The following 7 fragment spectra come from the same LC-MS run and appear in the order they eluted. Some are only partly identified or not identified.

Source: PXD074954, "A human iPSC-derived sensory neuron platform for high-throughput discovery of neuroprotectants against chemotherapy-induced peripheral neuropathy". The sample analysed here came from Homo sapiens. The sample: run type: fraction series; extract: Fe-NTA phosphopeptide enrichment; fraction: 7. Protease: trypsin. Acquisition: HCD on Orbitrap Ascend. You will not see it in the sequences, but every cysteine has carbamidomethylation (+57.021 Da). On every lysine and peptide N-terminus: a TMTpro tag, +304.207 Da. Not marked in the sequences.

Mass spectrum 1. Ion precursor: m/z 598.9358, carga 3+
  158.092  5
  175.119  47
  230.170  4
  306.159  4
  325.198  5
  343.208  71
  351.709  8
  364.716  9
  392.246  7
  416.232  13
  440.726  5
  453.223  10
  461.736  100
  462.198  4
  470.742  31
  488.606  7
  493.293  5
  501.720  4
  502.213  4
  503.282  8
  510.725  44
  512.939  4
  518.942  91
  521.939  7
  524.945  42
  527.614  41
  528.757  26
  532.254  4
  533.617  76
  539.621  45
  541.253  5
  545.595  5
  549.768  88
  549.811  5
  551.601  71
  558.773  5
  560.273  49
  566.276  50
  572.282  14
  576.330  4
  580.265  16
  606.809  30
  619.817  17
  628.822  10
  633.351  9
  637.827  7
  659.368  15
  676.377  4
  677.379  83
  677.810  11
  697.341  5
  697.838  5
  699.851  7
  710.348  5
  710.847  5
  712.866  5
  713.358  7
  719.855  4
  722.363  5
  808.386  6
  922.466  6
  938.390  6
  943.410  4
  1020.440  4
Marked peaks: 175.119 (y1 +R), 343.208 (y3 +PA), 462.198 (y7(2+)), 1020.440 (y8 +P), 510.725 (y8(2+)), 392.246 (b1 +S), 493.293 (b2 +T), 158.092 (y1-NH3), 325.198 (y3-H2O), 922.466 (y8-H3PO4), 461.736 (y8-H3PO4(2+)), 501.720 (y8-H2O(2+)), 502.213 (y8-NH3(2+)), 576.330 (b3-H2O), 677.379 (b4-H3PO4), 677.810 (b9-H3PO4(2+)), 566.276 (precursor-H3PO4(3+))
Call: STTT[Phospho]PPRCS[Phospho]PAR (0.80); alternatively STT[Phospho]TPPRCS[Phospho]PAR (0.15)

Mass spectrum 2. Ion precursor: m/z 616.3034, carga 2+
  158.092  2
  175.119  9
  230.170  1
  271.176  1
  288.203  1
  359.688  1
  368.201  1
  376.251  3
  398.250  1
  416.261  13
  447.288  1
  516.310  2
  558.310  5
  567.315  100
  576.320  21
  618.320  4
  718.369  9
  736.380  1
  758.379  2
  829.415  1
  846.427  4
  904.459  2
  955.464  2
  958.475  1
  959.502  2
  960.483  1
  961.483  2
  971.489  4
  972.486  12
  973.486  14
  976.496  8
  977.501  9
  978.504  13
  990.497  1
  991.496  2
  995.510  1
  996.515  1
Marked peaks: 175.119 (y1 +R), 288.203 (y2 +L), 416.261 (y3 +Q), 618.320 (y5 +SD), 376.251 (b1 +A), 447.288 (b2 +A), 158.092 (y1-NH3), 271.176 (y2-NH3), 398.250 (y3-H2O), 758.379 (y7-H3PO4), 516.310 (b3-H3PO4), 718.369 (b5-H3PO4), 846.427 (b6-H3PO4), 959.502 (b7-H3PO4), 567.315 (precursor-H3PO4(2+))
Call: AAS[Phospho]SDQLR (0.98)
Modifications: phosphorylation on S3
Order taken from the database: S4-D5

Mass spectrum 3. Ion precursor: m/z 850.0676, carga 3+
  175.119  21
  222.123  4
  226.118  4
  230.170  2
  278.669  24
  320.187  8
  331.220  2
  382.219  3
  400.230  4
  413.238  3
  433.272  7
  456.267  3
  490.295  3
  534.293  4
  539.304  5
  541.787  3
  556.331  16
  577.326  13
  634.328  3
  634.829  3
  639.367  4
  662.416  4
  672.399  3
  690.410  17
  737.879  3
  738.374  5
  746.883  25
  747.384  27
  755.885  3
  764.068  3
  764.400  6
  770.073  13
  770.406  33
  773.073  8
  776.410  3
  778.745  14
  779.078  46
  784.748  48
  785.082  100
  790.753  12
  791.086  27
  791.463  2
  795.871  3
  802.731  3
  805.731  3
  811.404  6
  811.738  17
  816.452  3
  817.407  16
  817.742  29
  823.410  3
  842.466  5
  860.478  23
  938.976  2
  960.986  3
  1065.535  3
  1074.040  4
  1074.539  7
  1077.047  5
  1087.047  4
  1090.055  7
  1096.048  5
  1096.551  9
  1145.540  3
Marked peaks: 175.119 (y1 +R), 331.220 (y2 +R), 556.331 (y4 +PQ), 278.669 (y4(2+)), 795.871 (y13(2+)), 433.272 (b1 +Q), 490.295 (b2 +G), 577.326 (b3 +S), 690.410 (b4 +I), 791.463 (b5 +T), 539.304 (y4-NH3), 639.367 (y5-H3PO4), 320.187 (y5-H3PO4(2+)), 413.238 (y7-H3PO4(2+)), 541.787 (y9-H3PO4(2+)), 634.328 (y11-H3PO4(2+)), 746.883 (y13-H3PO4(2+)), 672.399 (b4-H2O), 860.478 (b6-H3PO4), 662.416 (a4), 817.407 (precursor-H3PO4(3+)), 382.219 (int PQR), 634.829 (y11-H3PO4(2+) M+1), 747.384 (y13-H3PO4(2+) M+1), 817.742 (precursor-H3PO4(3+) M+1)
Call: QGSITS[Phospho]PQANEQSVT[Phospho]PQRR (0.98)
Modifications: phosphorylation on S6 and phosphorylation on T15
Order taken from the database: P7-T15, P16-Q17

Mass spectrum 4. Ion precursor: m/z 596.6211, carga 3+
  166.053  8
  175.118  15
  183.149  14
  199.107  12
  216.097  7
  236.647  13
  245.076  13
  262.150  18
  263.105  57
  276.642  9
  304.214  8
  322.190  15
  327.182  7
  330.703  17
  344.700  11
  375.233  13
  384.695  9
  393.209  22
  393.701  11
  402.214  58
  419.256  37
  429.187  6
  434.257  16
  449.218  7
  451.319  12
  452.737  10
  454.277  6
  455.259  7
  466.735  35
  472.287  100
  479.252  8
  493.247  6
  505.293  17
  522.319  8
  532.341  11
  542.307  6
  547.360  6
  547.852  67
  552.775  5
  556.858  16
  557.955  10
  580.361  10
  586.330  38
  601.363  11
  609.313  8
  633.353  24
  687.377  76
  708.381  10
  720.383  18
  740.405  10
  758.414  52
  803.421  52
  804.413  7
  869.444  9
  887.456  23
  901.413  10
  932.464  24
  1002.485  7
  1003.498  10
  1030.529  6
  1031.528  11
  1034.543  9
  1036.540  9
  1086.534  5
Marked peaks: 175.118 (y1 +R), 262.150 (y2 +S), 375.233 (y3 +I), 472.287 (y4 +P), 236.647 (y4(2+)), 586.330 (y5 +N), 687.377 (y6 +T), 758.414 (y7 +A), 887.456 (y8 +E), 1002.485 (y9 +D), 419.256 (b1 +N), 532.341 (b2 +L), 454.277 (y4-H2O), 455.259 (y4-NH3), 740.405 (y7-H2O), 869.444 (y8-H2O), 601.363 (b3-H3PO4), 803.421 (b5-H3PO4), 932.464 (b6-H3PO4), 1003.498 (b7-H3PO4), 216.097 (int TN), 245.076 (int DE)
Call: NLS[Phospho]SDEATNPISR (0.75); alternatively NLSS[Phospho]DEATNPISR (0.25)

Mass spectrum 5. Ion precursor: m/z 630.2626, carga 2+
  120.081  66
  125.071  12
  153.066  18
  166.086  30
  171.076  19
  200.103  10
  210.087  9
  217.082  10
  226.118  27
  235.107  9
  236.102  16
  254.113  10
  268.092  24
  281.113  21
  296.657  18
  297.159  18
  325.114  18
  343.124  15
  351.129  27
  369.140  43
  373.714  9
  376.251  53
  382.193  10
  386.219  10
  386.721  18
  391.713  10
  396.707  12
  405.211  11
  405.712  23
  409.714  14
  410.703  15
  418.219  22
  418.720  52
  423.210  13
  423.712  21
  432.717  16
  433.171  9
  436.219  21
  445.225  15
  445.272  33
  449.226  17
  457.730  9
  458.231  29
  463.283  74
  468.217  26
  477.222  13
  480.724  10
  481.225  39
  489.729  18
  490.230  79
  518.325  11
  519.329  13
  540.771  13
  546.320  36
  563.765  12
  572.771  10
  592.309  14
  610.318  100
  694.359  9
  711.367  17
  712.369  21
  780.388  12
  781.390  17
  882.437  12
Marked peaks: 166.086 (y1 +F), 281.113 (y2 +D), 376.251 (b1 +A), 463.283 (b2 +S), 610.318 (b3 +M[Oxidation]), 711.367 (b4 +T), 445.272 (b2-H2O), 546.320 (b3-CH4SO), 592.309 (b3-H2O), 780.388 (b5-H3PO4), 120.081 (immonium F)
Call: ASM[Oxidation]TS[Phospho]TDF (0.65); alternatively ASM[Oxidation]TST[Phospho]DF (0.35)

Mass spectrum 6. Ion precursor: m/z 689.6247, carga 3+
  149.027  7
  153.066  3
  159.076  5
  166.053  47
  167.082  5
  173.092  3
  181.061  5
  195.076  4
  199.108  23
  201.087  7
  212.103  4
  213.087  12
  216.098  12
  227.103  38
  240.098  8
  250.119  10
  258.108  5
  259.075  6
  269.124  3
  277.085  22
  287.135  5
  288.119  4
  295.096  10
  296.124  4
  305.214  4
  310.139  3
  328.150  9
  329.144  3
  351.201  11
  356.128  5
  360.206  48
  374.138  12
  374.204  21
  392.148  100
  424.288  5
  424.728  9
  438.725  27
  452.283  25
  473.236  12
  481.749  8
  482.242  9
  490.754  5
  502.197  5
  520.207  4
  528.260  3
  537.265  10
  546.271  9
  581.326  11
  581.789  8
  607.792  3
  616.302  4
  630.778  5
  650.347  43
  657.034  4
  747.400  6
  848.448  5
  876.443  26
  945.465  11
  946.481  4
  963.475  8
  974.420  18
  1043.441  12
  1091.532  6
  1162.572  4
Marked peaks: 166.053 (y1 +M[Oxidation]), 295.096 (y2 +E), 392.148 (y3 +P), 520.207 (y4 +Q), 452.283 (b1 +F), 581.326 (b2 +E), 974.420 (b5 +S[Phospho]PE), 277.085 (y2-H2O), 328.150 (y3-CH4SO), 374.138 (y3-H2O), 502.197 (y4-H2O), 650.347 (b3-H3PO4), 747.400 (b4-H3PO4), 876.443 (b5-H3PO4), 963.475 (b6-H3PO4), 1043.441 (b6-H2O), 1091.532 (b7-H3PO4), 1162.572 (b8-H3PO4), 424.288 (a1), 159.076 (int AS), 173.092 (int AE-CO), 199.108 (int PE-CO), 201.087 (int AE), 216.098 (int SQ), 227.103 (int PE), 240.098 (int EQ-H2O), 258.108 (int EQ), 269.124 (int SQA-H2O), 287.135 (int SQA), 288.119 (int SAE), 329.144 (int AEQ), 305.214 (intact tag)
Call: FES[Phospho]PESQASAEQPEM[Oxidation] (0.99)
Modifications: phosphorylation on S3 and oxidation on M15
Order taken from the database: S3-E5, S6-E11

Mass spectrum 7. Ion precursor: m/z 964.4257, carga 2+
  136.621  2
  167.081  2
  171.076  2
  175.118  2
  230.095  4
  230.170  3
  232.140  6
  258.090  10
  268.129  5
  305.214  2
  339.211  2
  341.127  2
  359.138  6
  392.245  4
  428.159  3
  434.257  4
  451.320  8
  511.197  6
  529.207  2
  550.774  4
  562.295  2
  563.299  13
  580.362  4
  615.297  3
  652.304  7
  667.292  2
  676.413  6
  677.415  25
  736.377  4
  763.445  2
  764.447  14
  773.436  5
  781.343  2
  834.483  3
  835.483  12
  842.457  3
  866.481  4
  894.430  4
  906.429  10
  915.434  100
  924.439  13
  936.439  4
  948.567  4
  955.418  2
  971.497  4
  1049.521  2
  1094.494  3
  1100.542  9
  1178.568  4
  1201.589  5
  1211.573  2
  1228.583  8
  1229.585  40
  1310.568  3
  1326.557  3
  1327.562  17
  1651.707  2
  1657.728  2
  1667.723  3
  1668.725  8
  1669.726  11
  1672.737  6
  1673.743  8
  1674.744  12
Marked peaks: 175.118 (y1 +R), 232.140 (y2 +G), 652.304 (y6), 781.343 (y7 +E), 894.430 (y8 +L), 392.245 (b1 +S), 736.377 (b4 +QSE), 1094.494 (y10-H3PO4), 1310.568 (y12-H3PO4), 936.439 (b6-H3PO4), 1049.521 (b7-H3PO4), 1178.568 (b8-H3PO4), 915.434 (precursor-H3PO4(2+)), 955.418 (precursor-H2O(2+)), 305.214 (intact tag)
Call: SQSEMS[Phospho]LEGFSEGR (0.99)
Modifications: phosphorylation on S6
Order taken from the database: Q2-E4, M5-S6, G9-E12